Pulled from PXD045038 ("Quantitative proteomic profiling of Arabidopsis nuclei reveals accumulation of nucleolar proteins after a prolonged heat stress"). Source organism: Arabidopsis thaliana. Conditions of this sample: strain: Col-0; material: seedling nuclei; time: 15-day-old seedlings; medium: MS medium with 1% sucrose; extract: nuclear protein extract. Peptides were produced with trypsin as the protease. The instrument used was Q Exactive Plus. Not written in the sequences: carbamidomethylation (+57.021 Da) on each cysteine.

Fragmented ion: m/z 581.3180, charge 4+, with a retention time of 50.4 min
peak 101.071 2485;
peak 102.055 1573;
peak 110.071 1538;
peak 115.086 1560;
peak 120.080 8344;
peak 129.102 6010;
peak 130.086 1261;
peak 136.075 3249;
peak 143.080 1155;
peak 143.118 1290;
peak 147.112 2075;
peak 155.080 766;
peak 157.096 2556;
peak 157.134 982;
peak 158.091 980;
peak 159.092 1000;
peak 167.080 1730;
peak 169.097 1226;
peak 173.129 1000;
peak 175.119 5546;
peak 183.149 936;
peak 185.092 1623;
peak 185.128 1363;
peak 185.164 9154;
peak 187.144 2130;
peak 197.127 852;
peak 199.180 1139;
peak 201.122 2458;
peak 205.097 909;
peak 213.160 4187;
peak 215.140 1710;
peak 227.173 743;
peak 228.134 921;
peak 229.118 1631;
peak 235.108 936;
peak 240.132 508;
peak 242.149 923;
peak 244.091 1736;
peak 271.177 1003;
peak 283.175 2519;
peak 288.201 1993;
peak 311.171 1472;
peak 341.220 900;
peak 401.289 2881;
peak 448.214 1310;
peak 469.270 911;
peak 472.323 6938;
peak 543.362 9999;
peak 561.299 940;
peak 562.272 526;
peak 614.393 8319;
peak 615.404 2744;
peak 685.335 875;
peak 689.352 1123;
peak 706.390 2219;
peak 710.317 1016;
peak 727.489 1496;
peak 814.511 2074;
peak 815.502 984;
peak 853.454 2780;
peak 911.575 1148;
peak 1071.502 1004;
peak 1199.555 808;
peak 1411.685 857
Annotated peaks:
y5+	543.362
a2+	185.164
imm F	120.080
y6+	614.393
y4+	472.323
y1+	175.119
b2+	213.160
y3+	401.289
int PS-CO	157.096
imm Q	101.071
int SL	201.122
y8+	814.511
y2+	288.201
int QD	244.091
int PS-H2O	167.080
int PS	185.092
int AA-CO	115.086
imm H	110.071
y7+	727.489
int LA	185.128
int AP	169.097
int AA	143.080
y9+	911.575
int LI-CO	199.180
y2-NH3+	271.177
int SL-CO	173.129
int LA-CO	157.134
y1-NH3+	158.091
b10-H2O++	561.299
int VQ	228.134
b3+	341.220
b13+	1411.685
int LI	227.173
Possible peptides:
1. IVQDFVSNHVSNAPSLAAALIR (99%)
Calculated monoisotopic mass: 2321.2492 Da; Error: -2.7 ppm; Residues whose order the peaks leave open: I1-V2, D4-A13